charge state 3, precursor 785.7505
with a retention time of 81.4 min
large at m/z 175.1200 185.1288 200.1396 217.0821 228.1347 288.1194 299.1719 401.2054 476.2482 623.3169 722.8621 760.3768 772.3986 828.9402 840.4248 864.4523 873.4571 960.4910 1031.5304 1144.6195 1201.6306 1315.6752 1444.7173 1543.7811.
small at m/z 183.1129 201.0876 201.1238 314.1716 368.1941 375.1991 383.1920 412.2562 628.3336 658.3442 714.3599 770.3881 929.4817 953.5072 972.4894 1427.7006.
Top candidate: AINLSEALVENGLASLHFTAER
ID confidence: 99%
Also possible: none close
Elemental formula: C103H167N29O34
Bonds covered: 18 of 21
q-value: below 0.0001
Measured neutral mass: 2354.230 Da
Peaks accounted for: 175.1200 [y1], 183.1129 [internal LS-H2O], 185.1288 [b2], 200.1396 [internal IN-CO], 201.0876 [internal EA], 201.1238 [internal LS], 217.0821 [internal SE], 228.1347 [internal IN], 288.1194 [internal SEA], 299.1719 [b3], 314.1716 [internal EAL], 375.1991 [y3], 401.2054 [internal LSEA], 412.2562 [b4], 476.2482 [y4], 623.3169 [y5], 628.3336 [b6], 658.3442 [y12^2], 714.3599 [y13-NH3^2], 722.8621 [y13^2], 760.3768 [y6], 772.3986 [y14^2], 828.9402 [y15^2], 864.4523 [y16^2], 873.4571 [y7], 960.4910 [y8], 972.4894 [y18^2], 1031.5304 [y9], 1144.6195 [y10], 1201.6306 [y11], 1315.6752 [y12], 1427.7006 [y13-NH3], 1444.7173 [y13], 1543.7811 [y14]

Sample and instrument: Peptides were produced with trypsin as the protease. Peptide fragmentation: HCD.